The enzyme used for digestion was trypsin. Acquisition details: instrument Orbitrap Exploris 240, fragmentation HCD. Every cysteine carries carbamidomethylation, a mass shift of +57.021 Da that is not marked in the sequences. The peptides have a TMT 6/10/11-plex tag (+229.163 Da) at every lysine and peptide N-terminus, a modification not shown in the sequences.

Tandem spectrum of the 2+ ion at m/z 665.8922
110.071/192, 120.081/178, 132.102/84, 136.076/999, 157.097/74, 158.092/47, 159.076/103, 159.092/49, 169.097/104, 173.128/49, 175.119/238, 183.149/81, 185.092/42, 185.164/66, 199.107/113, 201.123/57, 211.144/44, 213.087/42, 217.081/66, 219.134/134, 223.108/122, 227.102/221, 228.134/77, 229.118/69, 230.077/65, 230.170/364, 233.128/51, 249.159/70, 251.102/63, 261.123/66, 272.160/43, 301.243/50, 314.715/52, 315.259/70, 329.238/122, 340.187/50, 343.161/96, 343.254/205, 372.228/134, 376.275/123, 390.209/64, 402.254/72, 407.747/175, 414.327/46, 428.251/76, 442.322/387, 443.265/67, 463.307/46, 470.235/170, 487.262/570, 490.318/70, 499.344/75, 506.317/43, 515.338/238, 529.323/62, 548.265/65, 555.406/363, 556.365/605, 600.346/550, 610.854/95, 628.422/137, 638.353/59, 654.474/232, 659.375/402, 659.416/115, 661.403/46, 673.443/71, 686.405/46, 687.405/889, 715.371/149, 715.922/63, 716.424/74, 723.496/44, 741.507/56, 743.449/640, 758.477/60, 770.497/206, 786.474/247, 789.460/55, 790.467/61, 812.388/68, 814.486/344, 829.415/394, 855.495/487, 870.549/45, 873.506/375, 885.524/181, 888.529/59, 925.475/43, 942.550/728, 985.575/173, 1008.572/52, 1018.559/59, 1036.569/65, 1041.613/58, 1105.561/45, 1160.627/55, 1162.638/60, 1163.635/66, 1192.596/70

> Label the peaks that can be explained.
- b8+, 942.550
- b5+, 743.449
- intact tag, 230.170
- b6+, 814.486
- b3+, 515.338
- b7+, 885.524
- b4+, 628.422
- y2+, 219.134
- y1+, 132.102
- y5-H2O+, 428.251
- b2+, 402.254
- b9+, 1041.613
- y2-H2O+, 201.123
- y3-H2O+, 272.160

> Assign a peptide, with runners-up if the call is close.
TALLDAAGVASL
Certainty: 99%

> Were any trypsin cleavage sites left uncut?
No, none.

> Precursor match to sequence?
Since the calculated m/z is 665.8926, the error works out to -0.6 ppm.

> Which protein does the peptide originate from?
60 kDa heat shock protein, mitochondrial (Hspd1, P63038), residues 527 to 538.